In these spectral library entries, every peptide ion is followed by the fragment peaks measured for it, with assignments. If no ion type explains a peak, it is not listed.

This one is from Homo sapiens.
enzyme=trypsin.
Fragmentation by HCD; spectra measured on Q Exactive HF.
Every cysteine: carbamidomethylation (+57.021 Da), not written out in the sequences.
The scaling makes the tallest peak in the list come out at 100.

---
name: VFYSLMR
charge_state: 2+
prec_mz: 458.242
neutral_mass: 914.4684
mz_array: [104.053, 120.081, 136.076, 158.093, 175.119, 219.149, 247.144, 506.275, 669.339, 816.406]
intensity_array: [4, 38, 100, 3, 19, 23, 6, 13, 34, 10]
ann: ["imm. M", "imm. F", "imm. Y", "y(1)-NH3", "y(1)", "a(2)", "b(2)", "y(4)", "y(5)", "y(6)"]
Conf.: 0.90

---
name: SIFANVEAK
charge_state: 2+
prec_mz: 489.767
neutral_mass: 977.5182
mz_array: [102.055, 120.081, 129.102, 130.086, 147.113, 173.128, 201.123, 218.150, 560.303, 778.410]
intensity_array: [23, 55, 71, 30, 51, 100, 30, 12, 10, 38]
ann: ["imm. E", "imm. F", "y(1)-H2O", "y(1)-NH3", "y(1)", "a(2)", "b(2)", "y(2)", "y(5)", "y(7)"]
Conf.: 0.99

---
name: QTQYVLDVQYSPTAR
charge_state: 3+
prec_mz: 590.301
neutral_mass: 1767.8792
mz_array: [101.071, 136.076, 171.112, 175.119, 185.165, 199.107, 201.124, 213.159, 222.631, 228.134, 229.118, 230.114, 246.156, 328.186, 340.161, 341.144, 347.202, 358.169, 402.702, 427.229, 444.259, 503.225, 504.207, 521.236, 531.289, 602.295, 603.278, 620.305, 694.352, 805.385, 822.407, 830.405, 831.394, 848.416]
intensity_array: [40, 77, 9, 29, 23, 10, 14, 10, 22, 18, 27, 13, 8, 8, 10, 19, 8, 12, 13, 11, 50, 11, 23, 19, 69, 13, 18, 26, 100, 20, 40, 18, 10, 21]
ann: ["a(1)", "imm. Y", "int. PT-CO", "y(1)", "int. VL-CO", "int. PT", "int. LD-CO", "int. VL", "y(4)++", "int. VQ", "int. LD", "b(2)", "y(2)", "int. VLD", "b(3)-H2O", "b(3)-NH3", "y(3)", "b(3)", "y(7)-H2O++", "y(4)-NH3", "y(4)", "b(4)-H2O", "b(4)-NH3", "b(4)", "y(5)", "b(5)-H2O", "b(5)-NH3", "b(5)", "y(6)", "y(7)-NH3", "y(7)", "b(7)-H2O", "b(7)-NH3", "b(7)"]
Conf.: 0.99